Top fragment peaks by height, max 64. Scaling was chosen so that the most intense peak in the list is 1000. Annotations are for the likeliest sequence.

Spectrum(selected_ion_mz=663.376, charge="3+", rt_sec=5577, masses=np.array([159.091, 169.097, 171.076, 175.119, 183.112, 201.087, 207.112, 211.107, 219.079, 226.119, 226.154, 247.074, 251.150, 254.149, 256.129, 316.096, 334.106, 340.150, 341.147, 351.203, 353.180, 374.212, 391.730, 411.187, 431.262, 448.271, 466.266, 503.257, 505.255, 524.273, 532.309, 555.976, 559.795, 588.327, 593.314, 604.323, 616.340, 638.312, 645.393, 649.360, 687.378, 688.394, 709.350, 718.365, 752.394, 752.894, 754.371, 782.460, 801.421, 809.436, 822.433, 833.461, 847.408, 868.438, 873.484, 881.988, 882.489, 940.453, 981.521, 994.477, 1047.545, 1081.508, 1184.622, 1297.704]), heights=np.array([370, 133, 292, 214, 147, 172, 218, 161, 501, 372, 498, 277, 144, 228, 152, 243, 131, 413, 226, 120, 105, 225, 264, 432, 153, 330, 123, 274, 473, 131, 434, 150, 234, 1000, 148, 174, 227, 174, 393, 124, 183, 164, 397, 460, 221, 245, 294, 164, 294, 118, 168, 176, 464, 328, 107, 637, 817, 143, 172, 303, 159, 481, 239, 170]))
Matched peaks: b2 (226.154); int PAS (256.129); int PPAS (353.180); y7^2 (391.730); y4 (431.262); y8^2 (448.271); int PPASI (466.266); y5 (532.309); y16^3 (555.976); y17^3 (588.327); y6 (645.393); y12^2 (649.360); y7 (782.460); y16^2 (833.461); y17-NH3^2 (873.484); y17^2 (881.988); y17^2+i (882.489); y11 (1184.622); y12 (1297.704)
Matches: {"PKPPASILSSDLHITGNIK": "99%"}
PTMs: none
Theoretical neutral mass: 1987.1102 Da
Intensity explained: 35%
Bonds covered: 9 of 18
Protein: Uncharacterized protein (SPO2231, Q5LR98)
Taxon: Ruegeria pomeroyi
Stretches of unproven order: P1-K2, P4-I7, S9-D11, G16-K19

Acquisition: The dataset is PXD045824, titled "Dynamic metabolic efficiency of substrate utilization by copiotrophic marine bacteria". Species in the dataset: Alteromonas macleodii and Ruegeria pomeroyi DSS-3. Digestion: trypsin. The instrument in this experiment was Orbitrap Fusion.